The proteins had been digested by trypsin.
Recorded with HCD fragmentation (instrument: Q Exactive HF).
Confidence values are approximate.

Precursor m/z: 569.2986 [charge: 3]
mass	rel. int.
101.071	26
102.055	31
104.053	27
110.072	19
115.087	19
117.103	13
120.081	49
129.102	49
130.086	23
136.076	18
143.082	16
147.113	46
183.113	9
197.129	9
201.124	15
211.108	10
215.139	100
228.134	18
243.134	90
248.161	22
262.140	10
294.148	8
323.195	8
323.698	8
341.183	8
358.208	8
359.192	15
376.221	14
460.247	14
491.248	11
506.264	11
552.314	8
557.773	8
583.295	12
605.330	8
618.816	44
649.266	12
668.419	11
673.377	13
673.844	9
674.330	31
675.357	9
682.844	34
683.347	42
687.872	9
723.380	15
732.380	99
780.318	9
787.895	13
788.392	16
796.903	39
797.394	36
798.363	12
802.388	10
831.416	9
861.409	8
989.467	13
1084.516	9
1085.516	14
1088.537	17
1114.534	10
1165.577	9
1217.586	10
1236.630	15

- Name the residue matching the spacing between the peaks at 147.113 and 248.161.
  The step is 101.048; threonine (T) has residue mass 101.048 and matches it.

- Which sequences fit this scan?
  LEVQAFERIEDQTK
Confidence: confident, 99%

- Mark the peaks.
  101.071 immonium Q | 102.055 immonium E | 120.081 immonium F | 129.102 y1-18 | 130.086 y1-17 | 147.113 y1 | 215.139 a2 | 228.134 internal VQ | 243.134 b2 | 248.161 y2 | 358.208 y3-18 | 359.192 y3-17 | 376.221 y3 | 491.248 y4 | 583.295 y9(2+) | 618.816 y10(2+) | 673.844 y11-18(2+) | 674.330 y11-17(2+) | 682.844 y11(2+) | 683.347 y11(2+)+i | 723.380 y12-18(2+) | 732.380 y12(2+) | 787.895 y13-18(2+) | 788.392 y13-17(2+) | 796.903 y13(2+) | 1165.577 y9 | 1236.630 y10

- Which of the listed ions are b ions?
  b2.

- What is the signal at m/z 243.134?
  m/z 243.134 is labelled b2, which refers to the first 2 residues (LE), charge 1+.